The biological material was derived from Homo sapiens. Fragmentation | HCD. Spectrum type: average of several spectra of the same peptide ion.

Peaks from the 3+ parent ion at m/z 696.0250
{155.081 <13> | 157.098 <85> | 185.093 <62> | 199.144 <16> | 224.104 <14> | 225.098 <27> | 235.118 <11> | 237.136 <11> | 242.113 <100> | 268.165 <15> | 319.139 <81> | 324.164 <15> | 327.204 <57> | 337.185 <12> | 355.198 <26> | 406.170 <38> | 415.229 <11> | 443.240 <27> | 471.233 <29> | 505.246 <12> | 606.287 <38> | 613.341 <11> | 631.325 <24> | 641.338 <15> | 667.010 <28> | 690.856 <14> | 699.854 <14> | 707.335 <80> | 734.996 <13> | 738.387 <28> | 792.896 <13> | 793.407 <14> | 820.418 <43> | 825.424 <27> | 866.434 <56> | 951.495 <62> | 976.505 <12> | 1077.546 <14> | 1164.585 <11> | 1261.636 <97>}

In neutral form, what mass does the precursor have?
2085.053 Da, from (m/z − 1.00728) × 3.

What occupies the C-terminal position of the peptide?
Residue: tyrosine (Y).

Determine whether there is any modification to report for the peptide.
No modifications to list.

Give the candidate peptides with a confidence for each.
SPGLFSVHPSTGVITTVSHY (secure, 99%)

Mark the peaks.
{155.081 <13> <PG internal> | 157.098 <85> <a2> | 185.093 <62> <b2> | 199.144 <16> <?> | 224.104 <14> <b3-H2O> | 225.098 <27> <SH internal> | 235.118 <11> <HP internal> | 237.136 <11> <VH internal> | 242.113 <100> <b3> | 268.165 <15> <PGL internal> | 319.139 <81> <y2> | 324.164 <15> <SVH internal> | 327.204 <57> <a4> | 337.185 <12> <b4-H2O> | 355.198 <26> <b4> | 406.170 <38> <y3> | 415.229 <11> <PGLF internal> | 443.240 <27> <?> | 471.233 <29> <FSVH internal> | 505.246 <12> <y4> | 606.287 <38> <y5> | 613.341 <11> <?> | 631.325 <24> <y12++> | 641.338 <15> <?> | 667.010 <28> <y19+++> | 690.856 <14> <y13-H2O++> | 699.854 <14> <y13++> | 707.335 <80> <y6> | 734.996 <13> <?> | 738.387 <28> <?> | 792.896 <13> <y15++> | 793.407 <14> <y15++ 13C> | 820.418 <43> <y7> | 825.424 <27> <b8> | 866.434 <56> <y16++> | 951.495 <62> <y18++> | 976.505 <12> <y9> | 1077.546 <14> <y10> | 1164.585 <11> <y11> | 1261.636 <97> <y12>}